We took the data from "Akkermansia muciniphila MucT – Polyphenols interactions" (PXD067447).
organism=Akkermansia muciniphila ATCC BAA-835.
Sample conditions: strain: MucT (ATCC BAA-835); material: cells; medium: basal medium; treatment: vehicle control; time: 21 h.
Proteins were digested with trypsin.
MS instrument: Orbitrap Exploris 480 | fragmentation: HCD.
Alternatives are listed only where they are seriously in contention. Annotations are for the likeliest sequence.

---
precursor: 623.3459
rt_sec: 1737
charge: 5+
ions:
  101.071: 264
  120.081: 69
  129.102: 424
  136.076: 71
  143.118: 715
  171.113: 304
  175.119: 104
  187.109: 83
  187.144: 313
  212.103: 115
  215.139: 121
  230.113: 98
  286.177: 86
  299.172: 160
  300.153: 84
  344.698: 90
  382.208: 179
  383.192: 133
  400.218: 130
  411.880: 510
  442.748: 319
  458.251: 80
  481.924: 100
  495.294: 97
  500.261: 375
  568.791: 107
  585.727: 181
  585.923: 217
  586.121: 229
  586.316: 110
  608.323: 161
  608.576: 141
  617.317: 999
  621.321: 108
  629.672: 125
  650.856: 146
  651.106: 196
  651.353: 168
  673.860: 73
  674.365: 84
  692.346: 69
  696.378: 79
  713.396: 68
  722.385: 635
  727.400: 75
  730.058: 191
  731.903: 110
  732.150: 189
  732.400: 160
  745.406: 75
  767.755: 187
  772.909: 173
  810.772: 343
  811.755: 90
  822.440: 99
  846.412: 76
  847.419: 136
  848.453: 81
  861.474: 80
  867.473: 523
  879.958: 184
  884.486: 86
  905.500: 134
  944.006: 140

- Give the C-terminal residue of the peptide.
  Arginine (R).

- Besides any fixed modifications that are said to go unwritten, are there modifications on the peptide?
  Yes. On the peptide: deamidation on N21.

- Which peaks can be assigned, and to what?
  101.07,Imm-Q
143.12,a2
171.11,b2
175.12,y1
187.14,internal-TI-28
212.10,internal-QT-18
215.14,internal-TI
230.11,internal-QT
299.17,b3
300.15,internal-GIE
382.21,b4-18
383.19,b4-17
400.22,b4
411.88,y11(3+)
442.75,y8(2+)
481.92,y13(3+)
495.29,b5-18
500.26,y9(2+)
568.79,y10(2+)
617.32,y11(2+)
629.67,y17(3+)
673.86,y12(2+)
674.37,y12(2+) M+1
696.38,y19(3+)
722.39,y13(2+)
730.06,y20(3+)
767.76,y21(3+)
772.91,y14(2+)
810.77,y22(3+)
822.44,y15(2+)
867.47,y24(3+)
879.96,y16(2+)
884.49,y8
944.01,y17(2+)

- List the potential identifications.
  AVQTIGIEITSIKDVTPIPHN[Deamidated]GCRPPKAR (prob. 98%)

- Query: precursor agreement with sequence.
  The computed m/z is 623.3445; the error is therefore +2.2 ppm.

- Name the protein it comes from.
  Small ribosomal subunit protein uS11 (rpsK, B2UNG4), residues 153 to 181.

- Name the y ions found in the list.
  y1, y8, y9, y10, y11, y12, y13, y14, y15, y16, y17, y19, y20, y21, y22 and y24.

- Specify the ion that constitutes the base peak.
  At m/z 617.317: y11(2+), corresponding to the last 11 residues (PHNGCRPPKAR), charge 2+.